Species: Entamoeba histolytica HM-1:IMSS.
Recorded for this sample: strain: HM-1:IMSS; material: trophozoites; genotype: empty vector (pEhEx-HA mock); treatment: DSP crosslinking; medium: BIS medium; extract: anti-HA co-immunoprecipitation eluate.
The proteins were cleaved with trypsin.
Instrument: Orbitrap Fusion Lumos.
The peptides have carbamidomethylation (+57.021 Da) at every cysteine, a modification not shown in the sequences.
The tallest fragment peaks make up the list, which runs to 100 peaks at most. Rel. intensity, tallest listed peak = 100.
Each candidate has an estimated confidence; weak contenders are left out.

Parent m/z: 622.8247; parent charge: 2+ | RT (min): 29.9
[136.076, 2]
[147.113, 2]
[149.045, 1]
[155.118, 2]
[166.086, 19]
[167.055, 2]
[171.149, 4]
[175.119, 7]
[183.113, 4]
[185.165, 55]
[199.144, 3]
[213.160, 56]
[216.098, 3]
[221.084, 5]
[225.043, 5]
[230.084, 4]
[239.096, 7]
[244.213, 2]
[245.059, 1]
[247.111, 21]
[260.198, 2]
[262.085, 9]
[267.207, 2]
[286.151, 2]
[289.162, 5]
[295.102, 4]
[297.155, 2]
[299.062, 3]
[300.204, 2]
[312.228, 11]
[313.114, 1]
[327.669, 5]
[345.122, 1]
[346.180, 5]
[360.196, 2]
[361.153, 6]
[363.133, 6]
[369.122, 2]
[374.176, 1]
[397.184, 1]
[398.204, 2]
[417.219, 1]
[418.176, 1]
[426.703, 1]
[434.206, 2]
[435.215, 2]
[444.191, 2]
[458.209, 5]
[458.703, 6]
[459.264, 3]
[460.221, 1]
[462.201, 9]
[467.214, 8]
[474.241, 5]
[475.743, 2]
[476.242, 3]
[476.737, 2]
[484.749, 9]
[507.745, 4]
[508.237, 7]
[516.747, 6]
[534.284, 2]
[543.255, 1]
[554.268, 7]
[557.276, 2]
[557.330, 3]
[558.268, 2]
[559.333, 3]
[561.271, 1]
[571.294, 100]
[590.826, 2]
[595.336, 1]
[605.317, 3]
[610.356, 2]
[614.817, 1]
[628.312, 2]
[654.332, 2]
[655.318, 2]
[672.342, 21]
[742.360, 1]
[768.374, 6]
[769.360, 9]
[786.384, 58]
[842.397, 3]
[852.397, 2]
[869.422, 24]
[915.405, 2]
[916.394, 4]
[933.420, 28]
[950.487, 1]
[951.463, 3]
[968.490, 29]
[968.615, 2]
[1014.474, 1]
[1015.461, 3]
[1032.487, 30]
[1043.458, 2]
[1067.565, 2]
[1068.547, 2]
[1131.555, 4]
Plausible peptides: {"IVVM(+15.99)NTPGQNR": "very high, 99%"}
PTMs: oxidation on M4
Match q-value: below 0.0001
Neutral mass: 1243.635 Da
Order taken from the database: none
Fragment assignments: [(175.119, "y1"), (289.162, "y2"), (417.219, "y3"), (474.241, "y4"), (571.294, "y5"), (286.151, "y5^2"), (672.342, "y6"), (786.384, "y7"), (933.420, "y8"), (467.214, "y8^2"), (1032.487, "y9"), (516.747, "y9^2"), (1131.555, "y10"), (213.160, "b2"), (312.228, "b3"), (459.264, "b4"), (554.268, "y5-17"), (654.332, "y6-18"), (655.318, "y6-17"), (327.669, "y6-18^2"), (768.374, "y7-18"), (769.360, "y7-17"), (869.422, "y8-64"), (915.405, "y8-18"), (916.394, "y8-17"), (435.215, "y8-64^2"), (458.209, "y8-18^2"), (458.703, "y8-17^2"), (968.490, "y9-64"), (1014.474, "y9-18"), (1015.461, "y9-17"), (484.749, "y9-64^2"), (507.745, "y9-18^2"), (508.237, "y9-17^2"), (1067.565, "y10-64"), (557.276, "y10-18^2"), (610.356, "b6-64"), (185.165, "a2"), (590.826, "parent-64^2"), (171.149, "internal-VV-28"), (199.144, "internal-VV"), (216.098, "internal-NT"), (247.111, "internal-VM(+15.99)"), (262.085, "internal-M(+15.99)N"), (345.122, "internal-M(+15.99)NT-18"), (346.180, "internal-VVM(+15.99)"), (361.153, "internal-VM(+15.99)N"), (363.133, "internal-M(+15.99)NT"), (397.184, "internal-PGQN"), (460.221, "internal-VVM(+15.99)N"), (462.201, "internal-VM(+15.99)NT")]